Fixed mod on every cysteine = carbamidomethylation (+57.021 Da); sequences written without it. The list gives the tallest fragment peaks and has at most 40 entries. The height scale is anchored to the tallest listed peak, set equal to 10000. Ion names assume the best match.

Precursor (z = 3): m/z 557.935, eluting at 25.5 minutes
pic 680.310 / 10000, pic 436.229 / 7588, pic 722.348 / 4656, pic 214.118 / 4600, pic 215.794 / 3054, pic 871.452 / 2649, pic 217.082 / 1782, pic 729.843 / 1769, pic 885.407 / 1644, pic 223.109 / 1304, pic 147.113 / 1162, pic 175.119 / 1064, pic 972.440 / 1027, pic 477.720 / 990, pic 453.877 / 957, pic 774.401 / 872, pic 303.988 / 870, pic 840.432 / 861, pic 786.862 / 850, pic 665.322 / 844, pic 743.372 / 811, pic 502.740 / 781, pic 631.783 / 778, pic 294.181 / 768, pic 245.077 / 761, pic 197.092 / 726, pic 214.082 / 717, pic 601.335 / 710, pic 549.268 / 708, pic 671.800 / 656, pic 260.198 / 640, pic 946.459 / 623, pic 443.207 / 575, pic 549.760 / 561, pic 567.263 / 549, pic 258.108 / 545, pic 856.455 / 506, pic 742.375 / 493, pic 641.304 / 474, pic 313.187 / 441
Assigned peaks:
- 147.113: y1
- 197.092: b2-NH3
- 214.118: b2
- 313.187: b3
- 453.877: y11^3+
- 671.800: y11-NH3^2+
- 680.310: y11^2+
- 729.843: y12^2+
Suggested sequence: NVVCRNGEWSEPPK (confidence 90%)
PTMs: only the fixed ones | Molecular formula: C71H110N22O23S | Share of listed intensity explained: 33% | Cleavages seen: 3 of 13 | Protein match: Complement factor H (CFH, A0A3Q1M315) | Residues the ladder does not order: N1-V2, C4-P13
Further peaks fit a co-eluting peptide: GSSYGNQEFK, charge 2, m/z 558.75; its peaks: y2 294.181, y5 665.322, y6 722.348, y7 885.407, y8 972.440

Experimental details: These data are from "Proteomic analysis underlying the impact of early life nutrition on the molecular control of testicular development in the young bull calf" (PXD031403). Taxon: Bos taurus. Experimental condition: material: testes parenchyma. Protease: trypsin. Fragmentation by HCD; spectra measured on Q Exactive.